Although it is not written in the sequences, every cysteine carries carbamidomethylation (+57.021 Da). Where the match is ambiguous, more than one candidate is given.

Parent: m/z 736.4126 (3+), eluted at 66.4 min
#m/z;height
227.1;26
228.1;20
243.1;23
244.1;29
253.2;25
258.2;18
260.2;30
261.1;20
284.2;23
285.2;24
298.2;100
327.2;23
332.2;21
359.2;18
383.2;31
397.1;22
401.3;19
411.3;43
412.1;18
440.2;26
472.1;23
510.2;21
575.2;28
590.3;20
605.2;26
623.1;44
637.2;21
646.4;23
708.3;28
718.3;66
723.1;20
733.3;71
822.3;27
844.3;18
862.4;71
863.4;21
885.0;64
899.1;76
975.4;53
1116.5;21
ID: IALLPGDGIGPEVLESATDVLK (confidence 0.90)
Mods: none
Monoisotopic mass: 2206.2097 Da
Mass error: +2.9 ppm
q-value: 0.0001
Stretches of unproven order: I1-L3, P5-G6, D7-V13, T18-D19, L21-K22
Fragment assignments:
260.2,y2
359.2,y3
575.2,y5
646.4,y6
733.3,y7
862.4,y8
975.4,y9
822.3,y16^2
899.1,y18^2
298.2,b3
411.3,b4
243.1,y2-NH3
844.3,y8-H2O
383.2,a4
863.4,y8 iso1

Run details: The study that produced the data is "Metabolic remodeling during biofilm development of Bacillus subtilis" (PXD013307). The sample comes from Bacillus subtilis subsp. subtilis NCIB 3610 = ATCC 6051 = DSM 10. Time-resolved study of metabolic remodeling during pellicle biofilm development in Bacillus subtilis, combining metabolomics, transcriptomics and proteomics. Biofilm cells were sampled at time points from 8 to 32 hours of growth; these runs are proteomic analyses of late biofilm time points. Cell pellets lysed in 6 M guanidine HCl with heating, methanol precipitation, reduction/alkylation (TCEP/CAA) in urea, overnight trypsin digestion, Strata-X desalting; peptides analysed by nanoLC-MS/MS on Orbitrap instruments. Sample conditions: strain: NCIB 3610; material: pellicle biofilm cells; time: 32 h. The peptides come from proteins digested with trypsin. Fragment ions were generated by HCD. The fragment scans are low resolution (about ±0.5 m/z).